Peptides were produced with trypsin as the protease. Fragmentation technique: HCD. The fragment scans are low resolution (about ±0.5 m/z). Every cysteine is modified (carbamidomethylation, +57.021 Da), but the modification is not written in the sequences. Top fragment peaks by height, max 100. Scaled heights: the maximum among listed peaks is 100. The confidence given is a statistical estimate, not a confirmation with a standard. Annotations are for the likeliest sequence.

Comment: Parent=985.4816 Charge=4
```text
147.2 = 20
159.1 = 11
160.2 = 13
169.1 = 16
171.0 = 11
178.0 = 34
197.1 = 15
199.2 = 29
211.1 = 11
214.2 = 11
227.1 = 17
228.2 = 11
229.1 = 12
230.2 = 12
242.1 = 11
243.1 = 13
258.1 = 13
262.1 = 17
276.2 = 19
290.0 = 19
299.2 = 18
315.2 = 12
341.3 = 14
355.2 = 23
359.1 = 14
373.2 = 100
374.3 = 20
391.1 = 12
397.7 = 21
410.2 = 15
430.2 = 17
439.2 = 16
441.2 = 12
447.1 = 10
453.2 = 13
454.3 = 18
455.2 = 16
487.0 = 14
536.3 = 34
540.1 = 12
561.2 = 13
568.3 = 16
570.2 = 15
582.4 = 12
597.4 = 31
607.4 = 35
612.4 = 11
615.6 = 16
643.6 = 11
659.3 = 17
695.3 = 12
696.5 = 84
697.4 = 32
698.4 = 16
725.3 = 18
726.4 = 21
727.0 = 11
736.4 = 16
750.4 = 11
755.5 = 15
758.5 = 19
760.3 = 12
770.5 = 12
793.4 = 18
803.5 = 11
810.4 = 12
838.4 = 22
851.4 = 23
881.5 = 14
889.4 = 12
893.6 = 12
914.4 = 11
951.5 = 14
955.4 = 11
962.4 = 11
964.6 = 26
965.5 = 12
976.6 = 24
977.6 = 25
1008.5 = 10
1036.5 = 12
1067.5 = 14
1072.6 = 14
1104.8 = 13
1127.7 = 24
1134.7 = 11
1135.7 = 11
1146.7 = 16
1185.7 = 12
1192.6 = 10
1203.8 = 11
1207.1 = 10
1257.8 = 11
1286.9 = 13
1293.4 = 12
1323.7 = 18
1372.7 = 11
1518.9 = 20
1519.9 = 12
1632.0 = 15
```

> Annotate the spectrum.
147.2 y1, 276.2 y2, 373.2 y3, 536.3 y4, 607.4 y5, 736.4 y6, 851.4 y7, 964.6 y8, 1127.7 y9, 214.2 b4++, 597.4 b6, 299.2 b6++, 696.5 b7, 793.4 b8, 1134.7 b11, 355.2 y3-H2O, 977.6 a10, 243.1 b2 or b5++, 374.3 y3 13C, 697.4 b7 13C, 965.5 y8 13C

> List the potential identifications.
KNPSGLVPVLETSQGQLICESAITCEYLDEAYPEK
Est. probability: 0.99

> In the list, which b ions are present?
b4, b6, b7, b8 and b11.

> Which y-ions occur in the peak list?
y1, y2, y3, y4, y5, y6, y7, y8 and y9.

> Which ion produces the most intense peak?
At m/z 373.2: y3, corresponding to the last 3 residues (PEK), charge 1+.

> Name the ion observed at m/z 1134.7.
At m/z 1134.7: b11, corresponding to the first 11 residues (KNPSGLVPVLE), charge 1+.